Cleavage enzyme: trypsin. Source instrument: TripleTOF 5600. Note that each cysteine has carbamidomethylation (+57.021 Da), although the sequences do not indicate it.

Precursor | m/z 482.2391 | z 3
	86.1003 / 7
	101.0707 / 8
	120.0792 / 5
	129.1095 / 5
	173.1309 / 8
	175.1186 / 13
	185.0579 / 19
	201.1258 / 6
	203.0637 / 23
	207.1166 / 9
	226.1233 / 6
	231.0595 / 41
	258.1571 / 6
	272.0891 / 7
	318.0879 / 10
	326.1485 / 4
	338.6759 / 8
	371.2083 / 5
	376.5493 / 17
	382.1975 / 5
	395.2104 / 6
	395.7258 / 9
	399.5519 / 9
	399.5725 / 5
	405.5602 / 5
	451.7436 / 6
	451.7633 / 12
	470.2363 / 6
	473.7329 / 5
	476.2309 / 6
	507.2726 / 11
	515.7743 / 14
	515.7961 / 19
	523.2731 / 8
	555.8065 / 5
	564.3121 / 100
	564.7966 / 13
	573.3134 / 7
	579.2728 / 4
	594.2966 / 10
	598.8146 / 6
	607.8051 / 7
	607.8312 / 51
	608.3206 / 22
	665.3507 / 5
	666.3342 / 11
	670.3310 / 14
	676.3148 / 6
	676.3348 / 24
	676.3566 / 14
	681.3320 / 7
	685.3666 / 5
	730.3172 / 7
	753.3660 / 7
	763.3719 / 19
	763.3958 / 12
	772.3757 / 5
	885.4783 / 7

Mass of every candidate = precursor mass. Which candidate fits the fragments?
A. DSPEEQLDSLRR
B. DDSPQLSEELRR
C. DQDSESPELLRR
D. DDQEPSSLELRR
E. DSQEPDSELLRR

Option B.

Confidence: 99%
Fragment ions: 175.1186 y1 +R, 395.2104 y6++, 451.7633 y7++ +L, 564.3121 y9++ +PQ, 607.8312 y10++ +S, 665.3507 y11++ +D, 231.0595 b2 +DD, 318.0879 b3 +S, 685.3666 y5-NH3, 885.4783 y7-NH3, 507.2726 y8-NH3++, 555.8065 y9-NH3++, 598.8146 y10-H2O++, 203.0637 a2, 476.2309 precursor-H2O+++, 101.0707 immonium Q